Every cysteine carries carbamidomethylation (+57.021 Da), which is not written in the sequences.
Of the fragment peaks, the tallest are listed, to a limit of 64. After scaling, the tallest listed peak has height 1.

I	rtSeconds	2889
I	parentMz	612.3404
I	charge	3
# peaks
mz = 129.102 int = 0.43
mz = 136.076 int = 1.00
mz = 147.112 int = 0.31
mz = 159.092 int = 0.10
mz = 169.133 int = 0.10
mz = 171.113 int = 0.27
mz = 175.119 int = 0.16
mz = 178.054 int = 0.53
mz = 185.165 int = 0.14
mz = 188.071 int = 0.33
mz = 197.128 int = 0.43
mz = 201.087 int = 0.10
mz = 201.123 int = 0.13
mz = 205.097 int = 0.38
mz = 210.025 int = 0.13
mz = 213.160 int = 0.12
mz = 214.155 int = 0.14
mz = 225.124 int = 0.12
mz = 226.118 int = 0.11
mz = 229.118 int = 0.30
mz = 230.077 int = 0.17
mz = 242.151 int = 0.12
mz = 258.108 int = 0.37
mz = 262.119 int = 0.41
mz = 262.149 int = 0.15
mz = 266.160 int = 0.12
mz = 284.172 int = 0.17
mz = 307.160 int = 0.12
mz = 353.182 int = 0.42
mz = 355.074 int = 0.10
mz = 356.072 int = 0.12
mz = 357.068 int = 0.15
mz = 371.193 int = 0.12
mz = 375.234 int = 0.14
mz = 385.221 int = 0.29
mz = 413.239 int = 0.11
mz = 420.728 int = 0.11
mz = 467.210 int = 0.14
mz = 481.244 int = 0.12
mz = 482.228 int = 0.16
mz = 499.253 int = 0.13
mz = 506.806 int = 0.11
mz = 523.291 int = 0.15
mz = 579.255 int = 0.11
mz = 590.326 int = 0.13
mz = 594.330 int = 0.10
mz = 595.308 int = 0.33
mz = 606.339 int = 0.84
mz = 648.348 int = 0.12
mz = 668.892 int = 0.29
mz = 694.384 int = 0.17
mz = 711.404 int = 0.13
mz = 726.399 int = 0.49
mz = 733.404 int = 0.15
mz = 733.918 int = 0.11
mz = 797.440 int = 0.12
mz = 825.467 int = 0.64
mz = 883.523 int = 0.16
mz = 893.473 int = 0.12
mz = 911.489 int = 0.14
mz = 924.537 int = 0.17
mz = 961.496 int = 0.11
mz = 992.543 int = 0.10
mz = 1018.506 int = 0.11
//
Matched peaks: 147.112 y1; 284.172 y2; 385.221 y3; 307.160 y5 2+; 726.399 y6; 825.467 y7; 413.239 y7 2+; 924.537 y8; 668.892 y12 2+; 733.404 y13 2+; 797.440 y14 2+; 242.151 b2; 499.253 b4; 711.404 b6; 911.489 b8; 129.102 y1-H2O; 266.160 y2-H2O; 225.124 b2-NH3; 353.182 b3-NH3; 481.244 b4-H2O; 482.228 b4-NH3; 594.330 b5-H2O; 595.308 b5-NH3; 694.384 b6-NH3; 893.473 b8-H2O; 992.543 b9-H2O; 214.155 a2; 606.339 precursor-H2O 3+; 171.113 internal-AV; 185.165 internal-LV-CO; 201.087 internal-EA; 201.123 internal-VE-CO; 213.160 internal-LV; 229.118 internal-VE; 258.108 internal-QE; 371.193 internal-IQE; 467.210 internal-PMTH
Assignment: QIQELVEAVVLPMTHK (prob. 99%)
PTMs: none
Share of listed intensity explained: 59%
Bond coverage: 11 of 15
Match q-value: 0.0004

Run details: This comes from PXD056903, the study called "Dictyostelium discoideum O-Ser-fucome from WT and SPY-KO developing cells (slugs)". The material is from Dictyostelium discoideum. Proteolysis was carried out with trypsin. Fragmentation: HCD; instrument: Q Exactive Plus.